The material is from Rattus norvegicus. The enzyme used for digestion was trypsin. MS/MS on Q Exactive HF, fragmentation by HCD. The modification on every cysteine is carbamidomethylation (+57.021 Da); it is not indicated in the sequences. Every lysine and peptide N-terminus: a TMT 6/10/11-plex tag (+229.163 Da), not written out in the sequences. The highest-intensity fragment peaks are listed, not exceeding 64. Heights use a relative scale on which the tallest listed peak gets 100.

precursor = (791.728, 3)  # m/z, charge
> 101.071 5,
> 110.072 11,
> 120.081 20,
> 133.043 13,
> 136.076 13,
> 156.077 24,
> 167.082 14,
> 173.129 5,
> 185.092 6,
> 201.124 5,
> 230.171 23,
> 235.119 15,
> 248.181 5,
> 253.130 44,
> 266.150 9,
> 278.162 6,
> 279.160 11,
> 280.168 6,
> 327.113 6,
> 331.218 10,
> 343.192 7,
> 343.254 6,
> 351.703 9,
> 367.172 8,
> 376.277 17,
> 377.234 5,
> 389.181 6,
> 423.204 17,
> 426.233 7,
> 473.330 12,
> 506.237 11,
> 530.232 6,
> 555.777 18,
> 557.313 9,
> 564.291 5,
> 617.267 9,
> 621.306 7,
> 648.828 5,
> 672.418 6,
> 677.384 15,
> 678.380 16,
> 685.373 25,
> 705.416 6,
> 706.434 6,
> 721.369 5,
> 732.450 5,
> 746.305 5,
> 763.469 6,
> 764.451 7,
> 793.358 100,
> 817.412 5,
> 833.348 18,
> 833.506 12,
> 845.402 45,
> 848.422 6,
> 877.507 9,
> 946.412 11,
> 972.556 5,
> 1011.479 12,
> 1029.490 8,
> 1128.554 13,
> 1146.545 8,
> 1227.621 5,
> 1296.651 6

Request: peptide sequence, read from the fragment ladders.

Neutral mass 2372.162 Da (precursor m/z 791.728, 3+).

y ions read from the C-terminal end; the starting point is water plus a proton (19.018):
y1 156.077: +137.059 = H
y2 253.130: +97.053 = P
y3 367.172: +114.042 = N
y4 530.232: +163.060 = Y
y5 617.267: +87.035 = S
y6 746.305: +129.038 = E
y7 833.348: +87.043 = S
y 1146.545: +313.197 = residues left unassigned
Interval from the last y ion to the full peptide (MH+): 1226.62 = residues left unassigned

b series read N-terminus first; origin at a proton (1.007):
b1 331.218: +330.211 = T with the terminal +229.16
b3 557.313: +226.095 = tentatively E + P, order unknown
b4 685.373: +128.060 = Q
b5 845.402: +160.029 = C(+57.02)
b7 1029.490: +184.088 = tentatively P + S, order unknown
b8 1128.554: +99.064 = V
b9 1227.621: +99.067 = V

Combined: T[226.095]QC[184.088]VV[313.197]SESYNPH. These steps give only the mass of each gap.

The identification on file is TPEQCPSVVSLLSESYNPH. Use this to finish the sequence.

The gap of 226.095 is PE, calculated 226.095.
The gap of 184.088 is PS, calculated 184.085.
The gap of 313.197 is SLL, calculated 313.200.
The peptide's calculated mass is 2372.152 Da.

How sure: 99%
What each peak is: immonium Q = 101.071; immonium H = 110.072; immonium C(cam) = 133.043; immonium Y = 136.076; y(1) = 156.077; cleaved tag = 230.171; y(2)-H2O = 235.119; y(2) = 253.130; b(1) = 331.218; y(3) = 367.172; y(4) = 530.232; b(3) = 557.313; y(5) = 617.267; b(4) = 685.373; y(6) = 746.305; a(5) = 817.412; y(7) = 833.348; b(5) = 845.402; b(7)-H2O = 1011.479; b(7) = 1029.490; b(8) = 1128.554; y(10) = 1146.545; b(9) = 1227.621; b(10)-H2O = 1296.651